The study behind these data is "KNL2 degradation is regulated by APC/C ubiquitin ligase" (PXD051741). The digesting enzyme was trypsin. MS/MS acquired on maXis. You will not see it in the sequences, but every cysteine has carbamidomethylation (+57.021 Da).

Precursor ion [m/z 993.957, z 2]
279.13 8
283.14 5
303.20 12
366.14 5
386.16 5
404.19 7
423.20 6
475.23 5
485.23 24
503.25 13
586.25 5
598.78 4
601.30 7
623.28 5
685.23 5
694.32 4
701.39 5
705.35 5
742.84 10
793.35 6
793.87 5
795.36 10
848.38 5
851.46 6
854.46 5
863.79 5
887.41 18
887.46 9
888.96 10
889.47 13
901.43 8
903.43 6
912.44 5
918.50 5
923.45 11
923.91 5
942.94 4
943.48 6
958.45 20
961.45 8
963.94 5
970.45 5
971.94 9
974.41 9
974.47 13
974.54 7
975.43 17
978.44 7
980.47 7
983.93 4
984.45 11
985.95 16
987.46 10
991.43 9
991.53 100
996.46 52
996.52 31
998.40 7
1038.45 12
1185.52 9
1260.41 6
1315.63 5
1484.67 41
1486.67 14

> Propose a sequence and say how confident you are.
VNSTTPTTFDQTAEATM[Oxidation]R (0.99)

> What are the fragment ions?
283.14 b3-H2O, 423.20 y3, 485.23 b5-H2O, 503.25 b5, 623.28 y5, 694.32 y6, 742.84 y13(2+), 793.35 y14(2+), 795.36 y7, 887.41 y16(2+), 1038.45 y9, 1185.52 y10, 1484.67 y13

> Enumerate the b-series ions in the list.
b5.

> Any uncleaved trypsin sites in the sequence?
Missed sites: 0.

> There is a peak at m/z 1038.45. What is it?
Ion y9 is the peak at m/z 1038.45: the last 9 residues (DQTAEATMR), charge 1+.

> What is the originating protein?
WRKY transcription factor 6 (WRKY6, Q9C519), residues 279 to 296 (other genes whose proteins hold it: 2).